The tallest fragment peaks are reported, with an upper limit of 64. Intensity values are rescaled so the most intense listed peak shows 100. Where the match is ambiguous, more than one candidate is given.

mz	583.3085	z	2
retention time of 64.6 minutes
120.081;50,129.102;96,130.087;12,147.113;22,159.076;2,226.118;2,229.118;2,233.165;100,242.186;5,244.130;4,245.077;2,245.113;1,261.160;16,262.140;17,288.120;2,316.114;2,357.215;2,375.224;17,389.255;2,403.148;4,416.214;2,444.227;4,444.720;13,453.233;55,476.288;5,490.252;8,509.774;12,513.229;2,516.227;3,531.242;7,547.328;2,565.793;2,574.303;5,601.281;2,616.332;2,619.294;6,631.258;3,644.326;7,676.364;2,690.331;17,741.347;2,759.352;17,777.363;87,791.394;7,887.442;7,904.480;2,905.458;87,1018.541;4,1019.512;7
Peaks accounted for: 147.113 [y1 +K], 262.140 [y2 +D], 375.224 [y3 +L], 490.252 [y4 +D], 619.294 [y5 +E], 690.331 [y6 +A], 777.363 [y7 +S], 905.458 [y8 +K], 453.233 [y8(2+)], 1018.541 [y9 +I], 509.774 [y9(2+)], 261.160 [b2 +FI], 389.255 [b3 +K], 476.288 [b4 +S], 547.328 [b5 +A], 676.364 [b6 +E], 791.394 [b7 +D], 904.480 [b8 +L], 1019.512 [b9 +D], 129.102 [y1-H2O], 130.087 [y1-NH3], 244.130 [y2-H2O], 245.113 [y2-NH3], 357.215 [y3-H2O], 601.281 [y5-H2O], 759.352 [y7-H2O], 444.720 [y8-NH3(2+)], 444.227 [b8-NH3(2+)], 233.165 [a2], 574.303 [p-H2O(2+)], 159.076 [int SA], 229.118 [int DL], 242.186 [int IK], 245.077 [int ED], 288.120 [int SAE], 316.114 [int AED], 403.148 [int SAED], 416.214 [int KSAE], 120.081 [imm. F]
ID: FIKSAEDLDK [very strong]
PTMs: none
Molecular formula: C52H84N12O18
Calculated mass: 1164.6027 Da
Intensity explained: 95%
Measured neutral mass: 1164.602 Da

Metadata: Sample source (organism): Homo sapiens. The sample: method: Q Exactive, LC-MS/MS. The proteins underwent trypsin digestion. Precursors were fragmented using HCD.